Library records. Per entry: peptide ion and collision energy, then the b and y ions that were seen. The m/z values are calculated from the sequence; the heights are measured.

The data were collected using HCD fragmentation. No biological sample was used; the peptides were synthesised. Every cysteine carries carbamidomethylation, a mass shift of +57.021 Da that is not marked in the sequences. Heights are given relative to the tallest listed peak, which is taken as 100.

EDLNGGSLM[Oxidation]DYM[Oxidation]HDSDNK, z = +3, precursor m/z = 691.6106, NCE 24
147.1128 4 y1
245.0768 27 b2
261.1557 19 y2
358.1609 9 b3
431.6716 2 y7++
463.2147 7 y4
472.2038 4 b4
513.2033 4 y8++
570.7167 8 y9++
578.2416 2 y5
586.2467 2 b6
644.2344 22 y10++
700.7765 25 y11++
715.3005 5 y6
744.2925 28 y12++
772.8032 29 y13++
801.3140 100 y14++
849.3245 3 b15++
858.3354 69 y15++
914.8774 22 y16++
963.8594 2 b17++
972.3909 3 y17++
1025.3993 2 y8
1140.4263 4 y9
1287.4617 2 y10

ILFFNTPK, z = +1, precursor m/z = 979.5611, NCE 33
147.1128 14 y1
227.1754 82 b2
244.1656 100 y2
345.2133 61 y3
374.2438 75 b3
459.2562 47 y4
521.3123 13 b4
606.3246 56 y5
635.3552 16 b5
736.4028 33 b6
753.3930 57 y6
866.4771 10 y7

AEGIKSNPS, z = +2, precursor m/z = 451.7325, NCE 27
106.0499 8 y1
201.0870 58 b2
203.1026 65 y2
258.1085 13 b3
317.1456 2 y3
371.1925 4 b4
404.1776 2 y4
416.2140 2 y8++
532.2725 20 y5
586.3195 3 b6
645.3566 6 y6
700.3624 45 b7
702.3781 100 y7
831.4207 4 y8

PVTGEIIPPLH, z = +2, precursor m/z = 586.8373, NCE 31
156.0768 26 y1
197.1284 24 b2
269.1608 2 y2
298.1761 10 b3
355.1976 3 b4
366.2136 6 y3
463.2664 100 y4
484.2402 12 b5
576.3504 9 y5
597.3243 15 b6
689.4344 3 y6
710.4083 9 b7
818.4771 1 y7
875.4985 5 y8
976.5462 14 y9
1017.5979 2 b10
1075.6146 2 y10

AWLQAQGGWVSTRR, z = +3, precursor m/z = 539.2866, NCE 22
258.1237 37 b2
371.2078 6 b3
459.7488 3 y8++
499.2664 1 b4
523.7781 7 y9++
559.2967 23 y10++
570.3035 1 b5
623.3260 50 y11++
679.8680 100 y12++
772.9077 1 y13++

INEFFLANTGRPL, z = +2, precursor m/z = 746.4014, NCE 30
228.1343 55 b2
229.1547 27 y2
329.1876 5 y6++
357.1768 62 b3
385.2558 5 y3
442.2773 18 y4
504.2453 14 b4
543.3250 18 y5
651.3137 11 b5
657.3679 50 y6
728.4050 100 y7
764.3978 3 b6
835.4349 1 b7
841.4890 85 y8
988.5574 74 y9
1135.6259 38 y10
1263.6481 11 b11
1264.6685 32 y11
1378.7114 6 y12

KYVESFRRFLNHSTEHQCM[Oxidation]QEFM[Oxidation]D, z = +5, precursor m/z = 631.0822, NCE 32
134.0448 73 y1
281.0802 100 y2
292.1656 3 b2
428.1486 19 y3
520.2766 3 b4
526.6160 6 b12+++
555.6267 7 b13+++
632.3235 26 b15+++
678.0098 31 b16+++
720.6960 22 b17+++
774.0395 22 b18+++
789.4204 9 b12++
823.0513 62 b19+++
865.7375 54 b20+++
883.4603 5 b14++
908.7517 47 b21+++
947.9816 19 b15++
1016.5110 16 b16++
1080.5403 9 b17++